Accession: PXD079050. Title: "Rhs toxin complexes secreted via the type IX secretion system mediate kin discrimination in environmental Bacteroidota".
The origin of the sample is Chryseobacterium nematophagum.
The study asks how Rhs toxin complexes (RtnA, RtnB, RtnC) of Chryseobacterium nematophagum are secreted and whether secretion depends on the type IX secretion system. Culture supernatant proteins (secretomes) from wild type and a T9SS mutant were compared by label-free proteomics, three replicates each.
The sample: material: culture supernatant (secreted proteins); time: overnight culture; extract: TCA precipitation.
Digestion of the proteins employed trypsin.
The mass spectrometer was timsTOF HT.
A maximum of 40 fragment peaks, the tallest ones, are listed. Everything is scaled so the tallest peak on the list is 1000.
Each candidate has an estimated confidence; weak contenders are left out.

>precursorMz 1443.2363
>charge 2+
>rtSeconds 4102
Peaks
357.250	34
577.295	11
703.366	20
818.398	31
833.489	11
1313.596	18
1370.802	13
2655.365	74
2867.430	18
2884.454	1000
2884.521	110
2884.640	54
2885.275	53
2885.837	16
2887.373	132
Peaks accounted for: 357.250 y3, 833.489 y7, 1370.802 y12, 2655.365 y23, 703.366 b6, 818.398 b7, 1313.596 b11
Assignment: ETPVYIDGYQFSDPDILVYAEILPK [high]
Mods: none
Theoretical neutral mass: 2884.4422 Da
Mass error: +5.5 ppm
Share of listed intensity explained: 13%
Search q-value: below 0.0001
Protein: Molybdopterin-binding protein (D1632_09080, A0A3M7LCN3)
Measured neutral mass: 2884.458 Da